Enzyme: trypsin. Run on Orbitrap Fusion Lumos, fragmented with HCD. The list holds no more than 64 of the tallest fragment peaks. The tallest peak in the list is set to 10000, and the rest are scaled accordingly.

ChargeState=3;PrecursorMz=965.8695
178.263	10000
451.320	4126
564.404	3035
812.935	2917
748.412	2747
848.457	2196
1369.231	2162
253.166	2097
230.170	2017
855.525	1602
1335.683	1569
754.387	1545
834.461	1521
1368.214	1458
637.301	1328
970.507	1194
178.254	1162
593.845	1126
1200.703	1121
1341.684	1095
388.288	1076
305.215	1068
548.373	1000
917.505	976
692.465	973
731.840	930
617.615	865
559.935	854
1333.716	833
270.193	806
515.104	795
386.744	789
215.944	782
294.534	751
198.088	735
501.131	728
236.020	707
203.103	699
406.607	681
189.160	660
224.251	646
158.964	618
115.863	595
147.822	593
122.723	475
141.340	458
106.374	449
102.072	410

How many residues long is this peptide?
Residue count: 21.

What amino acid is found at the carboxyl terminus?
Residue: lysine (K).

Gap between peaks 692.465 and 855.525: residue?
That is a gap of 163.060, so it matches tyrosine (Y) (residue mass 163.063).

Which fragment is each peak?
| m/z | ion |
|---|---|
| 253.17 | b2-NH3 |
| 270.19 | b2 |
| 305.22 | intact tag |
| 451.32 | y1 |
| 564.40 | y2 |
| 593.85 | b9^2 |
| 637.30 | PFTYQ internal |
| 692.47 | y3 |
| 748.41 | b12^2 |
| 754.39 | b8 |
| 812.94 | b13^2 |
| 848.46 | b14^2 |
| 855.53 | y4 |
| 970.51 | b16^2 |
| 1200.70 | y7 |

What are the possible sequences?
LRPGSGGEK(+304.21)PPDEAPFTYQLK(+304.21) (prob. 99%)

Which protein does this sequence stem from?
Titin (Ttn, A2ASS6), residues 12880 to 12900.

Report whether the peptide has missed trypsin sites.
Count: 0.

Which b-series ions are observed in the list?
b2, b8, b9, b12, b13, b14 and b16.